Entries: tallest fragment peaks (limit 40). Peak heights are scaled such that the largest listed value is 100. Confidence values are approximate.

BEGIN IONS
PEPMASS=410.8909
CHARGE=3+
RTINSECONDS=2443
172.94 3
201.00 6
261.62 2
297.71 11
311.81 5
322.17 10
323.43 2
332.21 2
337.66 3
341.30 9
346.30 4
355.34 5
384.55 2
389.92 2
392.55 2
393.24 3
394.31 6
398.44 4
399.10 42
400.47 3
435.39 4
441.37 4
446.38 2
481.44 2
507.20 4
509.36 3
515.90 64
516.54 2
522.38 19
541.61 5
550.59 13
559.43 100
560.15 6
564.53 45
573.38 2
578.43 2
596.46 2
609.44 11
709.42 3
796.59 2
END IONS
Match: LSNH[Carbamidomethyl]ISSLFR
Match confidence: medium
Measured neutral mass: 1229.651 Da
Annotated peaks:
322.17 y2
435.39 y3
522.38 y4
609.44 y5
515.90 y8²⁺
559.43 y9²⁺
509.36 b4
311.81 b5²⁺
709.42 b6
355.34 b6²⁺
399.10 b7²⁺
550.59 y9-H2O²⁺
346.30 b6-H2O²⁺
446.38 b8-H2O²⁺

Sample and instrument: Species sampled: Homo sapiens. Experimental condition: genotype: G6PD site-specific acetyl-lysine K89; extract: in-gel trypsin digest of G6PD band. Proteins were proteolysed with trypsin. Peptides were fragmented with CID and the spectra were recorded on LTQ Orbitrap. Fragment tolerance: 0.5 m/z.